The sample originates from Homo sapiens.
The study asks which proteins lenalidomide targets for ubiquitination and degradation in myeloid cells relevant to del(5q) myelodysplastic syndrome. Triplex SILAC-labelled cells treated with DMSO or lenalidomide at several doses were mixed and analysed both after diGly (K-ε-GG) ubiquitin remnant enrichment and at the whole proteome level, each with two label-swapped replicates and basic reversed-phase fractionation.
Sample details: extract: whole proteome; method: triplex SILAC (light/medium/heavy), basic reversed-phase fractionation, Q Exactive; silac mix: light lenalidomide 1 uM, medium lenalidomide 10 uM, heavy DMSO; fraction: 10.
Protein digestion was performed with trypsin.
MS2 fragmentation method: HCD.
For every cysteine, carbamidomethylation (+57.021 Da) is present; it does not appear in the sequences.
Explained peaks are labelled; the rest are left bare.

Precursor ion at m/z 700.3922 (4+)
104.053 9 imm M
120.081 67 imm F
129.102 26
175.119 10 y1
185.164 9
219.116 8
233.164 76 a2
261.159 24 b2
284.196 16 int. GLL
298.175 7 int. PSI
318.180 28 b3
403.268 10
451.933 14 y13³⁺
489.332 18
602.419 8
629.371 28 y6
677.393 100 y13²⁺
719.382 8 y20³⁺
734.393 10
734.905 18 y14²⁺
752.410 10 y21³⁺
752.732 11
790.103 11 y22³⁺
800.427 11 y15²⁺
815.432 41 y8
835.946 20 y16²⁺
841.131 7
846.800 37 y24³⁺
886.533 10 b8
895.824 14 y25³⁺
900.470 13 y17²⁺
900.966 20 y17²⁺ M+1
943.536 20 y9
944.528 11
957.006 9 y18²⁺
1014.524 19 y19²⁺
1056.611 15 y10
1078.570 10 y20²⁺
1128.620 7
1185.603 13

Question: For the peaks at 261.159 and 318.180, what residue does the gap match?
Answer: The separation is 57.021, consistent with glycine (G) at residue mass 57.021.

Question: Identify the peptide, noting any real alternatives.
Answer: LFGLLVKDIEAMDPSILKGEPATGKR - firm, 99%

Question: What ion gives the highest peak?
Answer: Ion: y13²⁺. m/z: 677.393. Corresponds to the last 13 residues (PSILKGEPATGKR), charge 2+.